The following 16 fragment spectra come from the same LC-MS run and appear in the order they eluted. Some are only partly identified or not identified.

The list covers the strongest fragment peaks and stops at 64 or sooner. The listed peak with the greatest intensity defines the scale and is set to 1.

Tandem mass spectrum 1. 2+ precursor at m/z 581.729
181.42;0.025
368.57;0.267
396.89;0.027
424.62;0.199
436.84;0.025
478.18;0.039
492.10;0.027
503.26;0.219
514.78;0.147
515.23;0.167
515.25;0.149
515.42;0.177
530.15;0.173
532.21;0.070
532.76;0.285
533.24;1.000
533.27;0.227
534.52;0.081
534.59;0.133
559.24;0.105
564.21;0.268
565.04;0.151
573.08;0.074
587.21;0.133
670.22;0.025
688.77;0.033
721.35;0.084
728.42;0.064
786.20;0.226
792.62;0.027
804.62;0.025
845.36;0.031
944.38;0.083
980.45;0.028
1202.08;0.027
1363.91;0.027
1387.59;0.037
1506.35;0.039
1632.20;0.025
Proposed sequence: not identified

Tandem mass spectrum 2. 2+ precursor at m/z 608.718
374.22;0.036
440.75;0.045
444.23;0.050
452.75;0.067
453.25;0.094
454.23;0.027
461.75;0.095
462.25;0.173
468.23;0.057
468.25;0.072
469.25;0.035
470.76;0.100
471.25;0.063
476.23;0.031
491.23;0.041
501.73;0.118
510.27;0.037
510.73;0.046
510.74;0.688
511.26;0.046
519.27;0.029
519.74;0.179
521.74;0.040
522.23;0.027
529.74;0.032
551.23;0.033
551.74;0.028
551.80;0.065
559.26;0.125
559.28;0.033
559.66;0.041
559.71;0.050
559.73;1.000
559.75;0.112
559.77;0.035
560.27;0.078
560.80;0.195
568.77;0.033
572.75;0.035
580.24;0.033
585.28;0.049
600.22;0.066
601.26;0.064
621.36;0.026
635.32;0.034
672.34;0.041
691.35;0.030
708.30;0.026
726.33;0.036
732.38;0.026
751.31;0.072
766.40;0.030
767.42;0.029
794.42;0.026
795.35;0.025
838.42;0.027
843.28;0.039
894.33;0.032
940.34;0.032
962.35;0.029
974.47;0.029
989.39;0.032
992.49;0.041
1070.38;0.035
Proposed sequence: not identified

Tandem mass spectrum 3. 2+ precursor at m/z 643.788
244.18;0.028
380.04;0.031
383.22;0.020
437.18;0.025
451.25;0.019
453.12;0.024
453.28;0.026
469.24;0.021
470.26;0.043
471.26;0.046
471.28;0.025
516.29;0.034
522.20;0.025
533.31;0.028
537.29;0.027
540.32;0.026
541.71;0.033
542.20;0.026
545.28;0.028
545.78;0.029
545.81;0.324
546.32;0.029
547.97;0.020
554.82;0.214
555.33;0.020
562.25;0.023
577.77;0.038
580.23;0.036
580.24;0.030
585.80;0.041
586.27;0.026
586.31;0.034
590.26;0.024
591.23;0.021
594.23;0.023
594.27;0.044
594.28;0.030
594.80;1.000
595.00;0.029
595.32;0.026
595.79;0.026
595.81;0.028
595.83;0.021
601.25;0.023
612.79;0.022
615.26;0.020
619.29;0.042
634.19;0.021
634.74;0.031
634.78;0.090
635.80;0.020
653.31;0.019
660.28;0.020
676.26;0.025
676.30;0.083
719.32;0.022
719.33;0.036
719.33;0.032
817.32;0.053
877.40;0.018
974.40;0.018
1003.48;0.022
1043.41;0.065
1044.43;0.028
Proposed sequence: IETSYMDGTNR
Certainty: 35%
Marked peaks: 562.25: y5+ | 594.27: b5+ | 634.78: precursor-H2O++ | 1044.43: y9+

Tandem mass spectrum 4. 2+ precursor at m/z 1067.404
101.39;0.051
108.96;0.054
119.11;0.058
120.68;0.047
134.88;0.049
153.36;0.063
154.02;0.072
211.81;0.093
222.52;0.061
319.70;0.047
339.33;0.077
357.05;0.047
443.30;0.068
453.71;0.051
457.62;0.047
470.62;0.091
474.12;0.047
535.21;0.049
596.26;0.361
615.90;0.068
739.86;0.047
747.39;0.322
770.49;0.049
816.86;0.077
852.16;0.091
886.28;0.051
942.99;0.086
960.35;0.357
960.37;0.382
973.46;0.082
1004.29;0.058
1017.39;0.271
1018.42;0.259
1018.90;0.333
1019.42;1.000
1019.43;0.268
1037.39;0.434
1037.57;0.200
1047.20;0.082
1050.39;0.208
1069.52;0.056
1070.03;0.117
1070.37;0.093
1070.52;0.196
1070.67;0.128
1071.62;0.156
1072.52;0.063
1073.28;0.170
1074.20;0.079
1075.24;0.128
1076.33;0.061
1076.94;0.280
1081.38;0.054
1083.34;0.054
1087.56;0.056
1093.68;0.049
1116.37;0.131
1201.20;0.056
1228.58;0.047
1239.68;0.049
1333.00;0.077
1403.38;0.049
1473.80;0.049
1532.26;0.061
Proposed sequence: unknown

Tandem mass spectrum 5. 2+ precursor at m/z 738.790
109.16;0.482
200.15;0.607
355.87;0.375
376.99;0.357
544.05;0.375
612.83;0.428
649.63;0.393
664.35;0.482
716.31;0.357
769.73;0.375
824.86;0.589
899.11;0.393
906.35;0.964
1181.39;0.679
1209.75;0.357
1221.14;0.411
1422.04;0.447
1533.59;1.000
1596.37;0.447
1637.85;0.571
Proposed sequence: not identified

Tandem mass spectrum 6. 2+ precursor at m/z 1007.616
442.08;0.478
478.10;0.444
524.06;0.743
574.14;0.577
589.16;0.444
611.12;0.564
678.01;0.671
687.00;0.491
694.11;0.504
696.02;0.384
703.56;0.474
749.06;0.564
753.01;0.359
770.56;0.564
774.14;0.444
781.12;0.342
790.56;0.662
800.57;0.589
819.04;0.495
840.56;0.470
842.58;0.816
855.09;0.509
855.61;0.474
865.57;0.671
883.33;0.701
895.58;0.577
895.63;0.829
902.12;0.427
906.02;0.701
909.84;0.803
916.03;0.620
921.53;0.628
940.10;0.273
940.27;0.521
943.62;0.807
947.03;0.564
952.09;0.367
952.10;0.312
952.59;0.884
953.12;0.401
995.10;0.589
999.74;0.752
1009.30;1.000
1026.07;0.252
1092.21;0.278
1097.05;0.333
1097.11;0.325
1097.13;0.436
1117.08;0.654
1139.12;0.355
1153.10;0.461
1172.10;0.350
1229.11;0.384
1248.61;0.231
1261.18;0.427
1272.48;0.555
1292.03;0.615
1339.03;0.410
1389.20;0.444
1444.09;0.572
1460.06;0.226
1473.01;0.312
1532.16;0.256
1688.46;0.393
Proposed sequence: unassigned

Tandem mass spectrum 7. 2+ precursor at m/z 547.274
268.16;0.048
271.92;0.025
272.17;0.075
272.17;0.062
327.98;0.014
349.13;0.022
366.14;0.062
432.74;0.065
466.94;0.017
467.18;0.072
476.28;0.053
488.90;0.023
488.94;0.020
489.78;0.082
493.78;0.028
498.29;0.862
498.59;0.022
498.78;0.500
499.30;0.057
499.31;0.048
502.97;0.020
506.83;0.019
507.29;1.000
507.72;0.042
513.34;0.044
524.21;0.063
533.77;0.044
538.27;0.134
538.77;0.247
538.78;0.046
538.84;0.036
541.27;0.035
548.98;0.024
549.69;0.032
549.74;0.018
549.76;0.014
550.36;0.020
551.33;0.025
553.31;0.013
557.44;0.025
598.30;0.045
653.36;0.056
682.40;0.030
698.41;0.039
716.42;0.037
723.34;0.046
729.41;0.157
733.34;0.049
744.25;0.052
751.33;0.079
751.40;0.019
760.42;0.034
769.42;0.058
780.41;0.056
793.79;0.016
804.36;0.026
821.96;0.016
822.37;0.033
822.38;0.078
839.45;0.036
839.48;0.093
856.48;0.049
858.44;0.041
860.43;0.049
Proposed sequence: GGDIS(ph)KIAPR
Certainty: 35%
Marked peaks: 272.17: y2+ | 432.74: y7++ | 498.29: precursor-H3PO4++ | 538.27: precursor-H2O++ | 538.77: precursor-NH3++ | 653.36: b7-H3PO4+ | 723.34: a7+ | 733.34: b7-H2O+ | 751.33: b7+ | 751.40: y6+ | 804.36: b8-H2O+ | 822.38: b8+

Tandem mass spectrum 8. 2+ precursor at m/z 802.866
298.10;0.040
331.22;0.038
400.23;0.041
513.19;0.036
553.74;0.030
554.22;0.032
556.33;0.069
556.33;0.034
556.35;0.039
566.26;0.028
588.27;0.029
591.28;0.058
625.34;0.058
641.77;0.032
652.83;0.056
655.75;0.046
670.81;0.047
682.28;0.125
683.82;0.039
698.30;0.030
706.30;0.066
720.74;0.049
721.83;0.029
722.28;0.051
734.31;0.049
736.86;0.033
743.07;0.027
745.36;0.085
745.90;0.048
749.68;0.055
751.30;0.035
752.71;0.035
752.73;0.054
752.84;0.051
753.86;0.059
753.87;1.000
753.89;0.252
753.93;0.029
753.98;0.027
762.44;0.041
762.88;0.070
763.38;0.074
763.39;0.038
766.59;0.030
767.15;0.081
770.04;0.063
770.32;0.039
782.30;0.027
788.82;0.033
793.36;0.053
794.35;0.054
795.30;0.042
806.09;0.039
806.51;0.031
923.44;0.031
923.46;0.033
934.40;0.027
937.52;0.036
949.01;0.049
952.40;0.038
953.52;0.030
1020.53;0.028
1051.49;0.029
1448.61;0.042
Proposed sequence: no reliable match

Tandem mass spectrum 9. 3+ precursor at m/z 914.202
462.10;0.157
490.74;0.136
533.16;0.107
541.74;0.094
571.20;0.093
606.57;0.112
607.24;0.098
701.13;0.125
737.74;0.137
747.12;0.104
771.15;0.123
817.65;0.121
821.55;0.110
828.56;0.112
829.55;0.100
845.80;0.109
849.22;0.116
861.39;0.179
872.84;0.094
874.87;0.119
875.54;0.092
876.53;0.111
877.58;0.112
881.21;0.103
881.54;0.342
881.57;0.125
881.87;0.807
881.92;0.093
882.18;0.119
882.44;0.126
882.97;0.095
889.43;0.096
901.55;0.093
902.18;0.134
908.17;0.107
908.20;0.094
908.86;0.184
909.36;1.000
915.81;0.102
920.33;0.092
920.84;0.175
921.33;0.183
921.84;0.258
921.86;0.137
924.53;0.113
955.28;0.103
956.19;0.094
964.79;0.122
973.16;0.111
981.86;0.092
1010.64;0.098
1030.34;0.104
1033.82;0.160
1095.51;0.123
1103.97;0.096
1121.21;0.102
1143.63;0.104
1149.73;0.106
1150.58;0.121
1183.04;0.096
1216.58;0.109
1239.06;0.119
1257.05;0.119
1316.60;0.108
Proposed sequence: not identified

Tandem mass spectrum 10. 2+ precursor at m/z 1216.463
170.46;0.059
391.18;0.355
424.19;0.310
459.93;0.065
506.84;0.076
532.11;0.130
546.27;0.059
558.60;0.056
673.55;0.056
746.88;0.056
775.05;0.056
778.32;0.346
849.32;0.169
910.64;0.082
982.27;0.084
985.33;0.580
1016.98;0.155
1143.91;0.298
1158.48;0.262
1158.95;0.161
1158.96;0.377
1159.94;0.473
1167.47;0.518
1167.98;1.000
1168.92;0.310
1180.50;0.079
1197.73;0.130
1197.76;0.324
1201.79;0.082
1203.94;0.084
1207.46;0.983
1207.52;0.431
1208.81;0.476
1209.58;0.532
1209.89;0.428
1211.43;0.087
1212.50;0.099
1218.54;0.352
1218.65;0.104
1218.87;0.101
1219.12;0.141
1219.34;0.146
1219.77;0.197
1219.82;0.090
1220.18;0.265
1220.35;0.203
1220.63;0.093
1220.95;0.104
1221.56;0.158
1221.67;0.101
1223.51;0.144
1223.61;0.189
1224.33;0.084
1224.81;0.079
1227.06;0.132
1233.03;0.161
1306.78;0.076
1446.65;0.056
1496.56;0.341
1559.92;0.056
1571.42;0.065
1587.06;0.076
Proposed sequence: none found

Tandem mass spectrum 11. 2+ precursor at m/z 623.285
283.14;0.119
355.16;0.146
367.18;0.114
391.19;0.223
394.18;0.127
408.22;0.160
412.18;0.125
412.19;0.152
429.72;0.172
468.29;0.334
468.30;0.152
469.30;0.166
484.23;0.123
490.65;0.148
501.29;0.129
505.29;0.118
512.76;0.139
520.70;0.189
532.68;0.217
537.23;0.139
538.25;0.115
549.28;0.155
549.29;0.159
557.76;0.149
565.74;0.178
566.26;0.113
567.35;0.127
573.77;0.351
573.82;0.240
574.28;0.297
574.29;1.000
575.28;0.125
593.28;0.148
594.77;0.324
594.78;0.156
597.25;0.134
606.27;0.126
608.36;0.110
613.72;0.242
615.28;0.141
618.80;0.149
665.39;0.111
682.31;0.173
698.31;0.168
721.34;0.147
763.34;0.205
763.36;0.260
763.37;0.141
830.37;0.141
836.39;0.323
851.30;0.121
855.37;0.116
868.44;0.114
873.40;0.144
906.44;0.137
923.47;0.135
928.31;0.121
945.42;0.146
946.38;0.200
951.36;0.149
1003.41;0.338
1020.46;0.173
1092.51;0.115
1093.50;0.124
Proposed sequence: NKGS(ph)LQFEDK
Certainty: 50%
Other possibilities: GPAGEAGAS(ph)PPVR (prob. 20%)
More than one peptide fits the precursor and some of the fragments.
Marked peaks for the first candidate: 283.14: b3-NH3+ | 391.19: y3+ | 538.25: y4+ | 566.26: y9++ | 574.29: precursor-H3PO4++ | 855.37: b7+ | 946.38: y7+ | 1003.41: y8+

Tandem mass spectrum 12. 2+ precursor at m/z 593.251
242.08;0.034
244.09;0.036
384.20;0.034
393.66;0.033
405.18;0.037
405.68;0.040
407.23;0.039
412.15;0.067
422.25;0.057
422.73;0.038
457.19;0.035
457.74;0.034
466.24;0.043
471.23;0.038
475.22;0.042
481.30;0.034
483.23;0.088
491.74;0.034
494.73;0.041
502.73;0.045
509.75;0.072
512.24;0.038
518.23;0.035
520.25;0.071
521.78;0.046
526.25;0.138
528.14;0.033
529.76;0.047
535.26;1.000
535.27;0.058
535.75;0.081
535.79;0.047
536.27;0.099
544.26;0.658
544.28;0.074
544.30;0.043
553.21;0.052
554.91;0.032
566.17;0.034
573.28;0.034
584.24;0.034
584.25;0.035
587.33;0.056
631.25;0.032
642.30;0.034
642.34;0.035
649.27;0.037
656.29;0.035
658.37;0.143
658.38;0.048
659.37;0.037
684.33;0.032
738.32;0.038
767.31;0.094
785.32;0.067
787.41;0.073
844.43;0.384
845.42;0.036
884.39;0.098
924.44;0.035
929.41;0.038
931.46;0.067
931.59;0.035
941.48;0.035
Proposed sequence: no reliable match

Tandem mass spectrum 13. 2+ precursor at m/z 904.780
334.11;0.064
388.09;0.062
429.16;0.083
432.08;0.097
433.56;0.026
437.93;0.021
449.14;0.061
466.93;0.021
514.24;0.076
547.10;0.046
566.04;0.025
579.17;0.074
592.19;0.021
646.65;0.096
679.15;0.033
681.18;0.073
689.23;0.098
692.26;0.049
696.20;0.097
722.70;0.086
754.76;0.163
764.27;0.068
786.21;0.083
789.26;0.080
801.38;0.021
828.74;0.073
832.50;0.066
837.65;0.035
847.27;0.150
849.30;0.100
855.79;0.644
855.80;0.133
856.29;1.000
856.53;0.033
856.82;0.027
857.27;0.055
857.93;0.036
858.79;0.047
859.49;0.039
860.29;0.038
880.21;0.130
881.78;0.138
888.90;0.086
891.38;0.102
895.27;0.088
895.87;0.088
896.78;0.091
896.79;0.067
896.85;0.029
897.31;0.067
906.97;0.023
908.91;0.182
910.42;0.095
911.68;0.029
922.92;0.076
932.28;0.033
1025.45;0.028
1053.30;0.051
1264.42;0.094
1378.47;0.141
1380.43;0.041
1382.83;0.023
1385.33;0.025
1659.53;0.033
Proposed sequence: unassigned

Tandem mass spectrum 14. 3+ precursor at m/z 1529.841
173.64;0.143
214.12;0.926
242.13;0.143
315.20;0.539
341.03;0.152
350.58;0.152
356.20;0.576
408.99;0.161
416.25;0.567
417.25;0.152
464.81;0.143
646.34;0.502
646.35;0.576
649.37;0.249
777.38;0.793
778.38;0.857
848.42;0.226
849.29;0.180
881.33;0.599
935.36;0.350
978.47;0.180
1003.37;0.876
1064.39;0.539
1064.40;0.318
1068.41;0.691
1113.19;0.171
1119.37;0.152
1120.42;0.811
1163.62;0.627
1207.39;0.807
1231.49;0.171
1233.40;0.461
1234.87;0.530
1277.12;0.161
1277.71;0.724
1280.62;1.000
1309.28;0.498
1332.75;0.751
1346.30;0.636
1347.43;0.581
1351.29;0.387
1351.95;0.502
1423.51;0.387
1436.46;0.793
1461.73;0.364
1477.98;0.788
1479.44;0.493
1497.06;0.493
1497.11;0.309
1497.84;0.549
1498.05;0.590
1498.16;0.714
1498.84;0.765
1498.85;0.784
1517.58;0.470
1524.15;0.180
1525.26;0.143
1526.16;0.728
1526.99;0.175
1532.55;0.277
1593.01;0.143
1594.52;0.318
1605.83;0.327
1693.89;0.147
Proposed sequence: unidentified

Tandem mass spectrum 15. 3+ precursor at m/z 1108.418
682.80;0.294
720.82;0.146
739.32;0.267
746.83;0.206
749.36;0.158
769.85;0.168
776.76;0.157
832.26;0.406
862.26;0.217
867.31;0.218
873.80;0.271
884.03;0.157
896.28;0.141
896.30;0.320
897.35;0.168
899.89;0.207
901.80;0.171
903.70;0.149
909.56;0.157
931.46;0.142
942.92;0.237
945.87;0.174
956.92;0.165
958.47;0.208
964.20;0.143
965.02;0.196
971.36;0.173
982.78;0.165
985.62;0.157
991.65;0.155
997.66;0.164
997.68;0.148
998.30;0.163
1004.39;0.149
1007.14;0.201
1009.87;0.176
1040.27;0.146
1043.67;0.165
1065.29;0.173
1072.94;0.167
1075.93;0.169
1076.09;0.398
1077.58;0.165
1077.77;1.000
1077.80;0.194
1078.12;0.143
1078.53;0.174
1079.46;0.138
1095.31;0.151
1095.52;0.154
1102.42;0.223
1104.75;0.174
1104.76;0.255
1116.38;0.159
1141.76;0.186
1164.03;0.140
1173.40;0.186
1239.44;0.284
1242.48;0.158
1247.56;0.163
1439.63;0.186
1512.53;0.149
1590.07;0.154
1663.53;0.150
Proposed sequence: unknown

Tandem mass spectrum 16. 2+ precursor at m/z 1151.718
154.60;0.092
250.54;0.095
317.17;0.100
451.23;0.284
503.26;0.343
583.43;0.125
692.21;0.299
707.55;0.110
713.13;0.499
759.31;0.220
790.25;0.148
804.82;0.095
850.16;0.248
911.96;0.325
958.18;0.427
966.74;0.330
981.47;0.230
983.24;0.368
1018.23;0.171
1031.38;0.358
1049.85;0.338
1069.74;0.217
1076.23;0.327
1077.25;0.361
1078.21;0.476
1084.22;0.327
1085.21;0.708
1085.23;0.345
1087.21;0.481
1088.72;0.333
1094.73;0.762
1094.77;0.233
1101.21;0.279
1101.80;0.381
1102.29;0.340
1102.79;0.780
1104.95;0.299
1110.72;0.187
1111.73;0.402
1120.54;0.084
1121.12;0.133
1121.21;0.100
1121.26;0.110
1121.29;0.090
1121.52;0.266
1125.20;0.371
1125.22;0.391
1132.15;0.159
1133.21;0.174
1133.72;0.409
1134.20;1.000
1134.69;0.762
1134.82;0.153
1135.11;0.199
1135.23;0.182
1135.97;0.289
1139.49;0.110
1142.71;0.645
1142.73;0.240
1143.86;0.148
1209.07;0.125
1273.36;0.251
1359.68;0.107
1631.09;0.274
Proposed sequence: unidentified

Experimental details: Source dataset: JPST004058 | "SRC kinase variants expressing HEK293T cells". The sample was prepared from Homo sapiens. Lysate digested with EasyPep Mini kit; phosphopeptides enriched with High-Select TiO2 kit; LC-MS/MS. Experimental condition: strain: HEK293T; material: cell lysate; extract: TiO2 phosphopeptide enrichment. The peptides come from proteins digested with trypsin.